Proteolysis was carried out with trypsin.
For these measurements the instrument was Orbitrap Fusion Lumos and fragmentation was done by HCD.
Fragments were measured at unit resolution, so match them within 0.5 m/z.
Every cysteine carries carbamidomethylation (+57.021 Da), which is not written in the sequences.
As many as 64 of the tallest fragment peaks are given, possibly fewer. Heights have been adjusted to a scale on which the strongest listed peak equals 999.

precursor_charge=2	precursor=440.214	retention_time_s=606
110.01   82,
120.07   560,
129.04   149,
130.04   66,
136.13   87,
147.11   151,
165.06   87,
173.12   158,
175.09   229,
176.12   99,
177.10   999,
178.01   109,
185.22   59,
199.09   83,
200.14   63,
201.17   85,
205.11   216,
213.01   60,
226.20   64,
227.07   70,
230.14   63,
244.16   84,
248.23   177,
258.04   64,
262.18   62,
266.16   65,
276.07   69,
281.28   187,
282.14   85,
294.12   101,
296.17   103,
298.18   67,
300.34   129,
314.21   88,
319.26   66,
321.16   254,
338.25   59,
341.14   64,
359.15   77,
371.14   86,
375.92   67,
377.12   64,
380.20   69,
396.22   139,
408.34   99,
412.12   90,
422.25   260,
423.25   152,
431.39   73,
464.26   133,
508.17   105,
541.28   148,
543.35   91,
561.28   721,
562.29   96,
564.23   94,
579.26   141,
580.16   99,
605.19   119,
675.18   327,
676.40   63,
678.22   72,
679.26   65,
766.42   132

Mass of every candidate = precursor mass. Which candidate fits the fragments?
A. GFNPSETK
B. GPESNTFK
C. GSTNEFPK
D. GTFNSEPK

A
Count the b and y ions that match: 11 for A, 5 for B, 3 for C and 4 for D.

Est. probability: 0.99
Marked peaks:
147.11	y1
248.23	y2
464.26	y4
561.28	y5
281.28	y5++
675.18	y6
338.25	y6++
205.11	b2
319.26	b3
129.04	y1-H2O
230.14	y2-H2O
359.15	y3-H2O
177.10	a2
431.39	prec-H2O++
120.07	immonium F
562.29	y5 isotope